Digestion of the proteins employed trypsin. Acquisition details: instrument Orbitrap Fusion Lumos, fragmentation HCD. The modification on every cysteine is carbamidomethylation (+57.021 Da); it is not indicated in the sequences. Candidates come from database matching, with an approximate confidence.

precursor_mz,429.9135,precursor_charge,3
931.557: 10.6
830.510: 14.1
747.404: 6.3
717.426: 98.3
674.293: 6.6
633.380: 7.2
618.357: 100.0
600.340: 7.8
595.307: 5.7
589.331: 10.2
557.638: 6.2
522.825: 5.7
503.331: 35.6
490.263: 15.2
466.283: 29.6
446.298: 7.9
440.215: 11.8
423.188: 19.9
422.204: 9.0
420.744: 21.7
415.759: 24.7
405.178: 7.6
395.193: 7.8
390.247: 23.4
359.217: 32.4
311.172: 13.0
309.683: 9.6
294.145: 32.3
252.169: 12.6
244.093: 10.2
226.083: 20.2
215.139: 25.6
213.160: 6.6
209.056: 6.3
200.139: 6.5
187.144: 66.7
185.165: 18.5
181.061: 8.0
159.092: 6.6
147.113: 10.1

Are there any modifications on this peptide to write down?
The answer is no.

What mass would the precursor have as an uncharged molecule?
Multiplying (m/z − 1.00728) by 3 gives a neutral mass of 1286.719 Da.

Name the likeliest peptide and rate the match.
ENITIVDISRK
Confidence: confident, 99%
Could also be: n/a

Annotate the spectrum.
- 147.113: y1
- 185.165: internal IV-CO
- 187.144: internal IT-CO
- 213.160: internal IV
- 215.139: internal IT
- 226.083: b2-H2O
- 244.093: b2
- 252.169: y4++
- 309.683: y5++
- 359.217: y6++
- 390.247: y3
- 415.759: y7++
- 440.215: b4-H2O
- 466.283: y8++
- 503.331: y4
- 522.825: y9++
- 618.357: y5
- 717.426: y6
- 830.510: y7
- 931.557: y8

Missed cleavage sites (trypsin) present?
Number missed: 1, directly after R10.